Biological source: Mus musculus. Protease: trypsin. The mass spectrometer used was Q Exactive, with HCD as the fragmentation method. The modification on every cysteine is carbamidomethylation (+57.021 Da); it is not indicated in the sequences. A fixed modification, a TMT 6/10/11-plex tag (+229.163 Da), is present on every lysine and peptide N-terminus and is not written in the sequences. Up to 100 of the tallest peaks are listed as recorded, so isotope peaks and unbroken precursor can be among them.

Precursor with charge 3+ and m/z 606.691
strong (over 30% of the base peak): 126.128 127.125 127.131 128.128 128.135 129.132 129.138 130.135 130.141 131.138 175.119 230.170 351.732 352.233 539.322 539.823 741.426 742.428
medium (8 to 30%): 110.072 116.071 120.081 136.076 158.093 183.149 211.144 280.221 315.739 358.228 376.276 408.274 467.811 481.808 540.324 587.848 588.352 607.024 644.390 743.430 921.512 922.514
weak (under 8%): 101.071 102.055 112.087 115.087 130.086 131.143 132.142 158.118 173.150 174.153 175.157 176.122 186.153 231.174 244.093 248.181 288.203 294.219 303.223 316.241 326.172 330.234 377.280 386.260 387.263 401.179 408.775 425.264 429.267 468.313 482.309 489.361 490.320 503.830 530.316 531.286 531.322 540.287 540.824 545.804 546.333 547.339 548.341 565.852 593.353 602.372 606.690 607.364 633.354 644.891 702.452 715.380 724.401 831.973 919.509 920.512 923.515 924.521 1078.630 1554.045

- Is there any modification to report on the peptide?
  No reportable modification.

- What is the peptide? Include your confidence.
  KDLFDPIIQDR - firm, 99%

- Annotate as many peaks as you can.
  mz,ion
101.071,immonium Q
112.087,immonium R-17
120.081,immonium F
126.128,reporter ion
127.125,reporter ion
127.131,reporter ion
128.128,reporter ion
128.135,reporter ion
129.132,reporter ion
129.138,reporter ion
130.135,reporter ion
130.141,reporter ion
131.138,reporter ion
131.143,reporter ion
132.142,reporter ion M+1
158.093,y1-17
175.119,y1
176.122,y1 M+1
183.149,internal-PI-28
211.144,internal-PI
230.170,tag ion
231.174,tag ion M+1
244.093,internal-QD
294.219,b1^2
326.172,internal-DPI
351.732,b2^2
352.233,b2^2 M+1
401.179,y3-17
408.274,b3^2
408.775,b3^2 M+1
481.808,b4^2
482.309,b4^2 M+1
530.316,b5-18^2
531.286,y4
539.322,b5^2
539.823,b5^2 M+1
540.324,b5^2 M+2
540.824,b5^2 M+3
587.848,b6^2
588.352,b6^2 M+1
606.690,p^3
607.024,p^3 M+1
644.390,b7^2
644.891,b7^2 M+1
702.452,b2
724.401,y6-17
741.426,y6
742.428,y6 M+1
743.430,y6 M+2

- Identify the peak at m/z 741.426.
  m/z 741.426 is identified as y6, representing the last 6 residues (PIIQDR), charge 1+.

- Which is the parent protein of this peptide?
  Creatine kinase M-type (Ckm, P07310), residues 86 to 96.

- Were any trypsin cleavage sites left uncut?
  Cleavage was missed after K1, for a total of 1.